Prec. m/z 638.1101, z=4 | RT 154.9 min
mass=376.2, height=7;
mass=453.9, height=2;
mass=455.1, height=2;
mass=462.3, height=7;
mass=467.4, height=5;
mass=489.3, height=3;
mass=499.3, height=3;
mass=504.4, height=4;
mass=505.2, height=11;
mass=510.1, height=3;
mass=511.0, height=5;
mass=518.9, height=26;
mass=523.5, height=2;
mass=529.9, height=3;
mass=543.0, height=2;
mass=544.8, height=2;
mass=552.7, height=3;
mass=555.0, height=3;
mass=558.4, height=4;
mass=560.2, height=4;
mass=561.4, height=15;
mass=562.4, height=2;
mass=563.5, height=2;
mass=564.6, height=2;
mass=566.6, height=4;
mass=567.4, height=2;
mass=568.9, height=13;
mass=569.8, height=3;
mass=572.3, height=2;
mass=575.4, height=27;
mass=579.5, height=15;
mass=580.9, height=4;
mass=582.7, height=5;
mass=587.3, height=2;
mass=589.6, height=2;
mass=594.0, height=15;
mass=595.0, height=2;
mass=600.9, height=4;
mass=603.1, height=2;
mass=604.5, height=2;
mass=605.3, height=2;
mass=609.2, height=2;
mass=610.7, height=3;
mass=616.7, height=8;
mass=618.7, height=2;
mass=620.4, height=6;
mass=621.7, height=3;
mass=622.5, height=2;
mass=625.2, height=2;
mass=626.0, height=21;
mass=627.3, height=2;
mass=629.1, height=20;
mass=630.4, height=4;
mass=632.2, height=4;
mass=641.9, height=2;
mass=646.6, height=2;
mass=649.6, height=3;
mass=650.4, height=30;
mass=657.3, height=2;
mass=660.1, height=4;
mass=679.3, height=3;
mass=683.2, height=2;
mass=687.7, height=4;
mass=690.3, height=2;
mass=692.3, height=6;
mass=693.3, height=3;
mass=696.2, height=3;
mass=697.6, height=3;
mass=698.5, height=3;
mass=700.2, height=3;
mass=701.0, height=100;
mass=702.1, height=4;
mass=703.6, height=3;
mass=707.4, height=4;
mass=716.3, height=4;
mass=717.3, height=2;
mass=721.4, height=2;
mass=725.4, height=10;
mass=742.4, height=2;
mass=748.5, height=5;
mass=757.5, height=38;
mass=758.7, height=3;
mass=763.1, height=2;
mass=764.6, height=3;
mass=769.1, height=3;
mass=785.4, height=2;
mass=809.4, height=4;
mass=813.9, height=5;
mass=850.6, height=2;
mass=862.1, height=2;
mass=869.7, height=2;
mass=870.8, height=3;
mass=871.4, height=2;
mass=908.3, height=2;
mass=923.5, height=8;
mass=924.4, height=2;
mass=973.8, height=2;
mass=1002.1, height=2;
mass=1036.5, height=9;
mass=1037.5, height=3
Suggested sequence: FGHLGLAINLITYDDRFNLK(tmt)
Assignment confidence: confident, 99%
Modifications: a TMT 6/10/11-plex tag on K20 | Chemical formula: C116[13C]4H186N29[15N]O31 | Precursor error: +4.2 ppm | Bond coverage: 9 of 19 | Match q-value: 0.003 | Taxon: Homo sapiens | Precursor neutral mass: 2548.411 Da | Stretches of unproven order: F1-L6, A7-I8, D14-N18
Peaks accounted for: y1 at 376.2, y2 at 489.3, y7++ at 568.9, y8++ at 650.4, y9++ at 701.0, y10++ at 757.5, y10+++ at 505.2, b6 at 625.2, b8 at 809.4, b9 at 923.5, b10 at 1036.5, b10++ at 518.9, b11++ at 575.4, b12++ at 626.0, b19+++ at 725.4, b9 13C at 924.4, b10 13C at 1037.5

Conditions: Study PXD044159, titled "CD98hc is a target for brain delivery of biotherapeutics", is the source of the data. The material is from Homo sapiens. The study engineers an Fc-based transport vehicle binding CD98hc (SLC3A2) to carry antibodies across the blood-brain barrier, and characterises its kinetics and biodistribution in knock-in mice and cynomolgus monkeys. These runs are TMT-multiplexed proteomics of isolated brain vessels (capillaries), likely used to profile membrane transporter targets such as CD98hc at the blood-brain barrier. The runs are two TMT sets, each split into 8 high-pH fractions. Enzyme: trypsin. Acquisition details: instrument Orbitrap Fusion, fragmentation CID. Fragment m/z values are accurate only to about 0.5.